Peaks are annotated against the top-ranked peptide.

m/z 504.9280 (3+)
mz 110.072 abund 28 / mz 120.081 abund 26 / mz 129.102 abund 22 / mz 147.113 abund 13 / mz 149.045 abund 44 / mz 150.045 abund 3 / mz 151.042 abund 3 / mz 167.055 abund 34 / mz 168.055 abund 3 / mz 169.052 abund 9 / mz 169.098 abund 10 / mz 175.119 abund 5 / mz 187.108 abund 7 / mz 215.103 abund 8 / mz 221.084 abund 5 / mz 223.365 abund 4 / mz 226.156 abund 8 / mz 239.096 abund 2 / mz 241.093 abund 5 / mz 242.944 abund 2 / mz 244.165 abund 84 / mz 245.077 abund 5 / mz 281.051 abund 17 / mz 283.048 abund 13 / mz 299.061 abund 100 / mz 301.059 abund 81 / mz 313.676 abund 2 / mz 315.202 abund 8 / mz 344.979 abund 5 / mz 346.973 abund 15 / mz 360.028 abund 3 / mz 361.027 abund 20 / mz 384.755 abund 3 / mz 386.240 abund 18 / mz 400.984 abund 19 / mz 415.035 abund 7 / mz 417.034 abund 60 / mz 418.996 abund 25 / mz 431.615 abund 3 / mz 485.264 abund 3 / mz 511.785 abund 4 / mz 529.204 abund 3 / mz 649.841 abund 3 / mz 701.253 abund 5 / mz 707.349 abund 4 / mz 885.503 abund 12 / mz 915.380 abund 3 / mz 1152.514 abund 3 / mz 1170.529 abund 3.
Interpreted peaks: 147.113 (y1 +K), 244.165 (y2 +P), 315.202 (y3 +A), 386.240 (y4 +A), 885.503 (y9), 511.785 (y10^2 +H), 649.841 (y12^2 +EF), 707.349 (y13^2 +D), 215.103 (b2 +VD), 129.102 (y1-H2O), 226.156 (y2-H2O), 187.108 (a2), 529.204 (int. DEFH), 110.072 (imm(H)), 120.081 (imm(F))
Peptide candidates: {"VDEFHDGLTIAAPK": "very high, 99%"}
Modified residues: none
Molecular formula: C68H105N17O22
Theoretical neutral mass: 1511.7620 Da
Share of listed intensity explained: 32%
Protein's organism: Nitrososphaera viennensis
Measured neutral mass: 1511.762 Da
Order not fixed by the main ion series: E3-F4, D6-I10

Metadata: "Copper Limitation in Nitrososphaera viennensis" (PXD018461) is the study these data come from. Taxon: Nitrososphaera viennensis EN76. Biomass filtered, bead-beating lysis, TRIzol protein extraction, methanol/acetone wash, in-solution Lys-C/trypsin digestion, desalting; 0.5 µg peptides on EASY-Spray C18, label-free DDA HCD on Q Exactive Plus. The sample: strain: EN76; material: cells; treatment: copper limitation (TETA chelator); time: 13 days; extract: TRIzol protein extract. Proteolysis was carried out with trypsin. MS used: Q Exactive Plus. Where isotope peaks gave a fragment's charge, it was converted to its singly charged m/z.